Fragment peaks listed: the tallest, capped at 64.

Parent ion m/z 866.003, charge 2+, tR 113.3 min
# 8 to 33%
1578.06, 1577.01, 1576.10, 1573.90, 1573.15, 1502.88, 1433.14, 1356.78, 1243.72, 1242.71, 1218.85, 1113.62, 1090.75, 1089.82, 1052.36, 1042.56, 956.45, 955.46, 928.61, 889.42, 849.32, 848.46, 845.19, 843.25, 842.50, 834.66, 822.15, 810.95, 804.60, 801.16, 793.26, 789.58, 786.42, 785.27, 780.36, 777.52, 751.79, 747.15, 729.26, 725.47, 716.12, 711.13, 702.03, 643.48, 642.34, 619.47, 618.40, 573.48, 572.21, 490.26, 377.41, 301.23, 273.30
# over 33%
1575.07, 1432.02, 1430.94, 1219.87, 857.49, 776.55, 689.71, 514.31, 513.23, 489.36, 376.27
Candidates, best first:
  [TMT6plex]-APDESLLSAELK[TMT6plex] | 99%
PTMs: a TMT 6/10/11-plex tag on the N-terminus and a TMT 6/10/11-plex tag on K12 | Chemical formula: C71[13C]8H133N15[15N]2O25 | Monoisotopic mass: 1729.9868 Da | Explained intensity: 42% | Backbone bonds with an ion: 10 of 11 | Species: Paratrimastix pyriformis | Neutral mass: 1729.991 Da | Stretches of unproven order: P2-D3
Annotated peaks:
* 376.27 = y1
* 489.36 = y2
* 618.40 = y3
* 776.55 = y5
* 889.42 = y6
* 1089.82 = y8
* 1218.85 = y9
* 1430.94 = y11
* 716.12 = y11²⁺
* 301.23 = b1
* 513.23 = b3
* 642.34 = b4
* 729.26 = b5
* 842.50 = b6
* 955.46 = b7
* 1042.56 = b8
* 1113.62 = b9
* 1242.71 = b10
* 273.30 = a1
* 857.49 = prec-H2O²⁺
* 377.41 = y1+i
* 490.26 = y2+i
* 643.48 = b4+i
* 777.52 = y5+i

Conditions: Origin (species): Paratrimastix pyriformis. Protein cleavage by trypsin. The instrument in this experiment was Orbitrap Fusion; ions were fragmented by CID. Expect fragment mass errors of up to 0.5 m/z.